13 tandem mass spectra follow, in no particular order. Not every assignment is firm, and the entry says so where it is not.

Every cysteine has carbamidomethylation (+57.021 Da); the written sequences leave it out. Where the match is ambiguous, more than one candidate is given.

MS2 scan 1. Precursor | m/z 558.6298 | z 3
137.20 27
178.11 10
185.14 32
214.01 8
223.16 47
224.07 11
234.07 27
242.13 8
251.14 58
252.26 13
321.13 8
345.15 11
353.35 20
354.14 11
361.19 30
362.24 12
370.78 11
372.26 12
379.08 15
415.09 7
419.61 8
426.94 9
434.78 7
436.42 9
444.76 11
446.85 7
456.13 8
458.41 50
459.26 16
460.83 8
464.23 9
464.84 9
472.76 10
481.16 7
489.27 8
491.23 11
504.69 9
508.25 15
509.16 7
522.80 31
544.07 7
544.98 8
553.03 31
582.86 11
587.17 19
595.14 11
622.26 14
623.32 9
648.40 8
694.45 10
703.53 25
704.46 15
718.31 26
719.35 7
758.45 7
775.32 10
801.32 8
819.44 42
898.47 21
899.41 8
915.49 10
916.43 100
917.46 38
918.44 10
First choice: HLQENK[Label:13C(6)15N(2)]PTMEHK[Label:13C(6)15N(2)]R[Label:13C(6)15N(4)]
Chance of being right: 99%
Next best: -
Monoisotopic mass: 1672.8678 Da | Cleavages seen: 10 of 12 | Protein: Kinesin-like protein KIF18A (KIF18A, Q8NI77) | Protein positions: 863-875 | Organism: Homo sapiens
Identified fragments: 185.14 (y1), 321.13 (y2), 458.41 (y3), 718.31 (y5), 819.44 (y6), 916.43 (y7), 648.40 (y10++), 251.14 (b2), 508.25 (b4), 622.26 (b5), 758.45 (b6), 801.32 (y6-H2O), 898.47 (y7-H2O), 361.19 (b3-H2O), 491.23 (b4-NH3), 370.78 (b6-H2O++), 223.16 (a2), 459.26 (y3 M+1), 719.35 (y5 M+1), 899.41 (y7-H2O M+1), 917.46 (y7 M+1)

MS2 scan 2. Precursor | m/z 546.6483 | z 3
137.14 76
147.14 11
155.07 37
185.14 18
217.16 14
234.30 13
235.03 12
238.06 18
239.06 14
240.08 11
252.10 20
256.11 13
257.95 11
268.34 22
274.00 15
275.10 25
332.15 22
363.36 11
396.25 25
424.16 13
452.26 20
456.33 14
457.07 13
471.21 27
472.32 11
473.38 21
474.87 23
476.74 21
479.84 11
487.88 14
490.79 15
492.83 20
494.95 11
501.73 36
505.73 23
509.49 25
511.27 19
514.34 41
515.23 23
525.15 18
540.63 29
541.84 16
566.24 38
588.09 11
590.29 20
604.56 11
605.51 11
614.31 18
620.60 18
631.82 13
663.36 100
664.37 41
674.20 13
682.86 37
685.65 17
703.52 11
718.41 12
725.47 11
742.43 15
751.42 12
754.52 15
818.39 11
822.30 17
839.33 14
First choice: K[Label:13C(6)15N(2)]HHNAENK[Label:13C(6)15N(2)]PGLQIK[Label:13C(6)15N(2)]
Chance of being right: 99%
Next best: -
Monoisotopic mass: 1636.9224 Da | Cleavages seen: 12 of 13 | Protein: Exonuclease 1 (EXO1, Q9UQ84) | Protein positions: 777-790 | Organism: Homo sapiens
Identified fragments: 155.07 (y1), 268.34 (y2), 396.25 (y3), 509.49 (y4), 566.24 (y5), 663.36 (y6), 614.31 (y11++), 682.86 (y12++), 751.42 (y13++), 501.73 (y13+++), 274.00 (b2), 525.15 (b4), 725.47 (b6), 363.36 (b6++), 839.33 (b7), 137.14 (y1-H2O), 256.11 (b2-H2O), 742.43 (b13++ or y13-H2O++), 664.37 (y6 M+1)

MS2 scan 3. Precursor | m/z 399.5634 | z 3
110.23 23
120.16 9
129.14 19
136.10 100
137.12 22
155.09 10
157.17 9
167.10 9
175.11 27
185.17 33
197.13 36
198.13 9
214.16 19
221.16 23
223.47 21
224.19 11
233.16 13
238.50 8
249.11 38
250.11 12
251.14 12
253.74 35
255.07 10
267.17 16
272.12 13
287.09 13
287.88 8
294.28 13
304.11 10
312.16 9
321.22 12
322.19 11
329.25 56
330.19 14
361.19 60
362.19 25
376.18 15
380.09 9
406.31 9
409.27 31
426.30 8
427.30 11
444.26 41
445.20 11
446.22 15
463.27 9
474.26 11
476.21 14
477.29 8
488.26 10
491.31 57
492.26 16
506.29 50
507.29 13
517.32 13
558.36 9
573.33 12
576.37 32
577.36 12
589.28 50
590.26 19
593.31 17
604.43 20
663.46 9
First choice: R[Label:13C(6)15N(4)]PGIGLSPSHR[Label:13C(6)15N(4)]
Chance of being right: 99%
Next best: -
Monoisotopic mass: 1195.6689 Da | Cleavages seen: 7 of 10 | Protein: Auxilin (DNAJC6, O75061) | Protein positions: 199-209 | Organism: Homo sapiens
Identified fragments: 185.17 (y1), 322.19 (y2), 409.27 (y3), 506.29 (y4), 253.74 (y4++), 593.31 (y5), 321.22 (b3), 491.31 (b5), 604.43 (b6), 167.10 (y1-H2O), 488.26 (y4-H2O), 110.23 (immonium H), 492.26 (b5 M+1), 507.29 (y4 M+1)

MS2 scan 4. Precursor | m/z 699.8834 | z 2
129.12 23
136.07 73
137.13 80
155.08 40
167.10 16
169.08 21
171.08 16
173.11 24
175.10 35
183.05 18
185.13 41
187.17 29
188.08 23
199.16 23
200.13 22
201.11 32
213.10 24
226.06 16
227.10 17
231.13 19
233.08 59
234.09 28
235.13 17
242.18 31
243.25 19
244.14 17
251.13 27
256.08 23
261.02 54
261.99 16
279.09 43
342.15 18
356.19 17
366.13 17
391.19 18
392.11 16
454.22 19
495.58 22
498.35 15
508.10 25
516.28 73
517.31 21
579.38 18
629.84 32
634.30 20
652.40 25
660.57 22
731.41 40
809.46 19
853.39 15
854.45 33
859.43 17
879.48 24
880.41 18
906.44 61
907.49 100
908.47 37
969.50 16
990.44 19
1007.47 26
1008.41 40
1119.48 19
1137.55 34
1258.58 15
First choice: YDLQNLK[Label:13C(6)15N(2)]PYTK[Label:13C(6)15N(2)]
Chance of being right: 99%
Next best: -
Monoisotopic mass: 1397.7526 Da | Cleavages seen: 8 of 10 | Protein: Receptor-type tyrosine-protein phosphatase C (PTPRC, P08575) | Protein positions: 444-454 | Organism: Homo sapiens
Identified fragments: 155.08 (y1), 256.08 (y2), 516.28 (y4), 652.40 (y5), 879.48 (y7), 1007.47 (y8), 279.09 (b2), 634.30 (b5), 137.13 (y1-H2O), 498.35 (y4-H2O), 261.02 (b2-H2O), 251.13 (a2), 517.31 (y4 M+1)

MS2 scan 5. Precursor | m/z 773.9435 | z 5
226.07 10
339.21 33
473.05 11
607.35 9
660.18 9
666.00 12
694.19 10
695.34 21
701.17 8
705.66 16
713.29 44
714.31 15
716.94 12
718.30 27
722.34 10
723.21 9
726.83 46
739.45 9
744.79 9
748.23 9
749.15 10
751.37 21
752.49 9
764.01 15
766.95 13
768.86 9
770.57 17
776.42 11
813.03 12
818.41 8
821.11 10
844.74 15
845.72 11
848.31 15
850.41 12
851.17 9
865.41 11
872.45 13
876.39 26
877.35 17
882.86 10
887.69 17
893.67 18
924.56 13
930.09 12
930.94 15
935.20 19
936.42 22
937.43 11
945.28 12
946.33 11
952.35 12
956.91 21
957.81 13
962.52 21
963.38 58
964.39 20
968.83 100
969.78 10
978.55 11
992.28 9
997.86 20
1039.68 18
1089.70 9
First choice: unidentified

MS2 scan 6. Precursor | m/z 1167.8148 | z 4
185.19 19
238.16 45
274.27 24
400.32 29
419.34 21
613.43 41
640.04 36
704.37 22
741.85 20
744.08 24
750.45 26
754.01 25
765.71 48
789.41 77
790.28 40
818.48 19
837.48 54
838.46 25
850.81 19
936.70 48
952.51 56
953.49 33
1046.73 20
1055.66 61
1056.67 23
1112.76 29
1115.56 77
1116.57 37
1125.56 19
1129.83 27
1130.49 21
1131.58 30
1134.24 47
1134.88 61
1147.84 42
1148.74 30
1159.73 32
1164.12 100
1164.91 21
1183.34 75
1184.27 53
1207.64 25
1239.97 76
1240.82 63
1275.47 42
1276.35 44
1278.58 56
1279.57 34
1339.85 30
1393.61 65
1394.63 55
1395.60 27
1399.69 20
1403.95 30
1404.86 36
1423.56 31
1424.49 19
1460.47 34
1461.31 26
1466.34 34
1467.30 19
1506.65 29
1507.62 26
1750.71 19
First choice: K[Label:13C(6)15N(2)]HEAFESDLAAHQDR[Label:13C(6)15N(4)]VEQIAAIAQELNELDYYDSHNVNTR[Label:13C(6)15N(4)]
Chance of being right: 99%
Next best: -
Monoisotopic mass: 4667.2271 Da | Cleavages seen: 16 of 39 | Protein: Alpha-actinin-4 (ACTN4, O43707) | Protein positions: 455-494 | Organism: Homo sapiens
Identified fragments: 185.19 (y1), 400.32 (y3), 613.43 (y5), 1115.56 (y9), 1278.58 (y10), 640.04 (y10++), 1393.61 (y11), 1506.65 (y12), 754.01 (y12++), 818.48 (y13++), 274.27 (b2), 1207.64 (b11), 1055.66 (b18++), 1147.84 (b20++), 765.71 (b20+++), 1183.34 (b21++), 789.41 (b21+++), 1275.47 (b23++), 850.81 (b23+++), 1403.95 (b25++), 1460.47 (b26++), 1046.73 (b18-H2O++), 419.34 (b7++ or y7++), 750.45 (y6 or b6), 837.48 (y7 or b7), 952.51 (y8 or b8), 1116.57 (y9 M+1), 1279.57 (y10 M+1), 1394.63 (y11 M+1), 1507.62 (y12 M+1)

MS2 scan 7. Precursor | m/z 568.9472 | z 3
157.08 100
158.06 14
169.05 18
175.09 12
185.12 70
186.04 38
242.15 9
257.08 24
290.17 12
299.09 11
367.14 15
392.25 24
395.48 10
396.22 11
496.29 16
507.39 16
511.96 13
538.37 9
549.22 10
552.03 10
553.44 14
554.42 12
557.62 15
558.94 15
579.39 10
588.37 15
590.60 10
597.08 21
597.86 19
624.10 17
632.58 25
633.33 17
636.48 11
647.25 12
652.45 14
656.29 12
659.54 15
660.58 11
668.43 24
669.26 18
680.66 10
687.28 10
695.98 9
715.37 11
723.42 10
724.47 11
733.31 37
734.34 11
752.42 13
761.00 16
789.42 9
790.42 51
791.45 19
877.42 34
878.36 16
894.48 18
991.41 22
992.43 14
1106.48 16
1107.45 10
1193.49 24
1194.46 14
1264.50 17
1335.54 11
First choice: ALGQAASDNSGPEDAK[Label:13C(6)15N(2)]R[Label:13C(6)15N(4)]
Chance of being right: 99%
Next best: -
Monoisotopic mass: 1703.8194 Da | Cleavages seen: 11 of 16
Identified fragments: 392.25 (y3), 507.39 (y4), 733.31 (y6), 367.14 (y6++), 790.42 (y7), 877.42 (y8), 991.41 (y9), 496.29 (y9++), 1106.48 (y10), 1193.49 (y11), 1264.50 (y12), 1335.54 (y13), 668.43 (y13++), 242.15 (b3), 715.37 (y6-H2O), 588.37 (y11-H2O++), 723.42 (y14-H2O++), 157.08 (a2), 185.12 (y1 or b2), 761.00 (y15++ or b16++), 734.34 (y6 M+1), 791.45 (y7 M+1), 878.36 (y8 M+1), 992.43 (y9 M+1), 1107.45 (y10 M+1), 1194.46 (y11 M+1)

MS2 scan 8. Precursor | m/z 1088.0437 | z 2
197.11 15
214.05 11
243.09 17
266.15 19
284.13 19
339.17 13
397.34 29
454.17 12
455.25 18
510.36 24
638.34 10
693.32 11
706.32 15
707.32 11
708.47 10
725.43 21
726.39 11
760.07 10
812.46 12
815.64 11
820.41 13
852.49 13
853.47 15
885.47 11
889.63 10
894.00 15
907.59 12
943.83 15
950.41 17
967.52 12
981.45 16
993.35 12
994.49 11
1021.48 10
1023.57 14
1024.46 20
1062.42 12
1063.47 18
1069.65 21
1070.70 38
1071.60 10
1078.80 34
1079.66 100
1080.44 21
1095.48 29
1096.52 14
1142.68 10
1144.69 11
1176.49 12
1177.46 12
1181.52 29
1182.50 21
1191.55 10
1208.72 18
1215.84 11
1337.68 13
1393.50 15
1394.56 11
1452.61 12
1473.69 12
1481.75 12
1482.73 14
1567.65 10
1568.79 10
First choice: QLDDK[Label:13C(6)15N(2)]DDEINQQSQLIEK[Label:13C(6)15N(2)]
Chance of being right: 99%
Next best: -
Monoisotopic mass: 2174.0674 Da | Cleavages seen: 13 of 17 | Protein: Kinesin heavy chain isoform 5A (KIF5A, Q12840) | Protein positions: 427-444 | Organism: Homo sapiens
Identified fragments: 284.13 (y2), 397.34 (y3), 510.36 (y4), 638.34 (y5), 725.43 (y6), 853.47 (y7), 981.45 (y8), 1095.48 (y9), 1208.72 (y10), 1337.68 (y11), 1452.61 (y12), 1567.65 (y13), 852.49 (y14++), 266.15 (y2-H2O), 339.17 (b3-H2O), 454.17 (b4-H2O), 455.25 (b4-NH3), 706.32 (b6-NH3), 820.41 (b7-H2O), 950.41 (b8-NH3), 1062.42 (b9-H2O), 1063.47 (b9-NH3), 1176.49 (b10-H2O), 1177.46 (b10-NH3), 214.05 (a2), 967.52 (b8 or y16++), 1078.80 (p-H2O++), 726.39 (y6 M+1), 1096.52 (y9 M+1), 1568.79 (y13 M+1)

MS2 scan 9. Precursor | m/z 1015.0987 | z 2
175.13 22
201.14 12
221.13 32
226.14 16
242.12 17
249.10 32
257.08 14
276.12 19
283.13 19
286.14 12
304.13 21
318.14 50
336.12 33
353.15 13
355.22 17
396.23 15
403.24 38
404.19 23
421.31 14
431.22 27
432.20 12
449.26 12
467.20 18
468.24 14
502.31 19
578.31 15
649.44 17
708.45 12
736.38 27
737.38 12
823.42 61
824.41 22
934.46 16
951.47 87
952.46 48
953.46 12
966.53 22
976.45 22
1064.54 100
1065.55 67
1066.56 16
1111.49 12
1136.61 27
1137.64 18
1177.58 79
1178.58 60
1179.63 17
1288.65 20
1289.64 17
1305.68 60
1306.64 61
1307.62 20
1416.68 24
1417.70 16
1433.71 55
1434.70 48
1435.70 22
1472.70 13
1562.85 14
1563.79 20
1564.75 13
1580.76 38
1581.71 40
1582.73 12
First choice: none found

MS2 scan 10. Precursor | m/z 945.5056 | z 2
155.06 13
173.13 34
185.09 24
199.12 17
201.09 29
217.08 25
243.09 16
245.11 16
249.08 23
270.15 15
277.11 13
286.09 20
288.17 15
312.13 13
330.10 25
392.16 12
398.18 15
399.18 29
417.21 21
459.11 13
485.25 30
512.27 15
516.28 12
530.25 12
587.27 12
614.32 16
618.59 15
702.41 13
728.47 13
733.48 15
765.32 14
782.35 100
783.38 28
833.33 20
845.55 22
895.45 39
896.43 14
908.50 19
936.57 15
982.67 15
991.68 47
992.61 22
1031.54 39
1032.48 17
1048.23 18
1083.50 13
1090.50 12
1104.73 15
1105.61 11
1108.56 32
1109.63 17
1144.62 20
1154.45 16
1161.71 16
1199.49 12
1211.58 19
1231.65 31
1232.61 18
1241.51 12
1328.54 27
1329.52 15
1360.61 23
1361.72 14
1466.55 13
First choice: SLSELESLK[Label:13C(6)15N(2)]LPAESNEK[Label:13C(6)15N(2)]
Chance of being right: 99%
Next best: -
Monoisotopic mass: 1888.9964 Da | Cleavages seen: 13 of 16 | Protein: Oxysterol-binding protein 1 (OSBP, P22059) | Protein positions: 238-254 | Organism: Homo sapiens
Identified fragments: 155.06 (y1), 398.18 (y3), 485.25 (y4), 614.32 (y5), 782.35 (y7), 895.45 (y8), 1031.54 (y9), 516.28 (y9++), 1144.62 (y10), 1231.65 (y11), 1360.61 (y12), 845.55 (y15++), 201.09 (b2), 288.17 (b3), 417.21 (b4), 530.25 (b5), 1108.56 (b10), 765.32 (y7-NH3), 270.15 (b3-H2O), 399.18 (b4-H2O), 512.27 (b5-H2O), 1090.50 (b10-H2O), 173.13 (a2), 936.57 (p-H2O++), 783.38 (y7 M+1), 896.43 (y8 M+1), 1032.48 (y9 M+1), 1109.63 (b10 M+1), 1232.61 (y11 M+1), 1361.72 (y12 M+1)

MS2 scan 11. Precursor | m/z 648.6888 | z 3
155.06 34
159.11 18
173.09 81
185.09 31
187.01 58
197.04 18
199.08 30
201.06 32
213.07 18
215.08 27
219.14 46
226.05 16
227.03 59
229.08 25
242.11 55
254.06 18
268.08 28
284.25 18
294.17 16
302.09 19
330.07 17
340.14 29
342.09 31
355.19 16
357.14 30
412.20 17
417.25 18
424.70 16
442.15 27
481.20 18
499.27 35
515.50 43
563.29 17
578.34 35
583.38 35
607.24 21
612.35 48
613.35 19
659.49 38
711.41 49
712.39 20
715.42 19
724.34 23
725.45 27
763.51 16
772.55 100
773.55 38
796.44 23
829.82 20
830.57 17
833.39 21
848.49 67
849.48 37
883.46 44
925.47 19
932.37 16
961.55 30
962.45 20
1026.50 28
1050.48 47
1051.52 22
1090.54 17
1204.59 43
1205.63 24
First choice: ATIDPELNEIHVLSGLSK[Label:13C(6)15N(2)]
Chance of being right: 99%
Next best: -
Monoisotopic mass: 1943.0455 Da | Cleavages seen: 16 of 17 | Protein: Muskelin (MKLN1, Q9UL63) | Protein positions: 518-535 | Organism: Homo sapiens
Identified fragments: 155.06 (y1), 242.11 (y2), 355.19 (y3), 412.20 (y4), 499.27 (y5), 612.35 (y6), 711.41 (y7), 848.49 (y8), 424.70 (y8++), 961.55 (y9), 1090.54 (y10), 1204.59 (y11), 659.49 (y12++), 724.34 (y13++), 772.55 (y14++), 515.50 (y14+++), 829.82 (y15++), 173.09 (b2), 763.51 (y14-H2O++), 268.08 (b3-H2O), 613.35 (y6 M+1), 849.48 (y8 M+1), 962.45 (y9 M+1), 1205.63 (y11 M+1)

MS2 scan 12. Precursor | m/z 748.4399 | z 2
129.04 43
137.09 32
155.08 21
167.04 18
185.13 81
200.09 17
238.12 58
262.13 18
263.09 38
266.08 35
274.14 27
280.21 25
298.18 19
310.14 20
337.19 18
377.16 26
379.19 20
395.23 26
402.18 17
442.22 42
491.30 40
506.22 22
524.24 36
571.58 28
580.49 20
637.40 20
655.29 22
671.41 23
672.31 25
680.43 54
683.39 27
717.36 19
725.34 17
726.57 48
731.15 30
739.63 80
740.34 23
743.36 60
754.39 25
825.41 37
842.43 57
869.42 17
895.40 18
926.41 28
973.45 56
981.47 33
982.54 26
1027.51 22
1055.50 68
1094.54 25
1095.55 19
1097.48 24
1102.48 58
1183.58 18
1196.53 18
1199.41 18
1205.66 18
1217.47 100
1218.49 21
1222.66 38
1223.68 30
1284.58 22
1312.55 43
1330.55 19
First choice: K[Label:13C(6)15N(2)]HQITYLIHQAK[Label:13C(6)15N(2)]
Chance of being right: 99%
Next best: -
Monoisotopic mass: 1494.8642 Da | Cleavages seen: 7 of 11 | Protein: Proline-rich protein PRCC (PRCC, Q92733) | Protein positions: 454-465 | Organism: Homo sapiens
Identified fragments: 155.08 (y1), 491.30 (y4), 717.36 (y6), 981.47 (y8), 1094.54 (y9), 1222.66 (y10), 680.43 (y11++), 274.14 (b2), 402.18 (b3), 137.09 (y1-H2O), 337.19 (y3-NH3), 1205.66 (y10-NH3), 671.41 (b11++ or y11-H2O++), 739.63 (p-H2O++), 982.54 (y8 M+1), 1095.55 (y9 M+1), 1223.68 (y10 M+1)

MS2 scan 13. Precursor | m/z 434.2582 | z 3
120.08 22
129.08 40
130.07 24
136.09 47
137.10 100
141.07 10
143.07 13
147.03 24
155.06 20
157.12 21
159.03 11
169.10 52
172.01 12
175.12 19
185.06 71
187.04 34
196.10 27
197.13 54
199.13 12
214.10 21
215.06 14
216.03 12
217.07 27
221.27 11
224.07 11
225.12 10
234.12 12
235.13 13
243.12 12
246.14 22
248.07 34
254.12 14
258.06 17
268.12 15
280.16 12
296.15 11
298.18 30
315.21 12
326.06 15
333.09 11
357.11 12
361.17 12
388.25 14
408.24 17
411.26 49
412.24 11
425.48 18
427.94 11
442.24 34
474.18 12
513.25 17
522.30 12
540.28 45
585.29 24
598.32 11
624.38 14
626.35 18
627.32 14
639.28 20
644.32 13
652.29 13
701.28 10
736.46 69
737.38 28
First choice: EGLEK[Label:13C(6)15N(2)]PVEIIR[Label:13C(6)15N(4)]
Chance of being right: 99%
Next best: -
Monoisotopic mass: 1299.7517 Da | Cleavages seen: 7 of 10 | Protein: Probable ATP-dependent RNA helicase DDX20 (DDX20, Q9UHI6) | Protein positions: 604-614 | Organism: Homo sapiens
Identified fragments: 185.06 (y1), 298.18 (y2), 411.26 (y3), 540.28 (y4), 639.28 (y5), 736.46 (y6), 187.04 (b2), 280.16 (y2-H2O), 522.30 (y4-H2O), 644.32 (b6-H2O), 159.03 (a2), 412.24 (y3 M+1), 737.38 (y6 M+1)

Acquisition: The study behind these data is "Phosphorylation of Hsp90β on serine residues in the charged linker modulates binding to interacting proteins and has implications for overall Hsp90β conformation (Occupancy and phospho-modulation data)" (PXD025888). Species: Homo sapiens. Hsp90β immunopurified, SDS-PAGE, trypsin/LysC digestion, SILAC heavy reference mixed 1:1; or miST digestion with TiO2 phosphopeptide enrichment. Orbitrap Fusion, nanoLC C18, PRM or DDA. The measurements were made on Orbitrap Fusion. Low-resolution MS/MS; allow 0.5 m/z on fragment masses.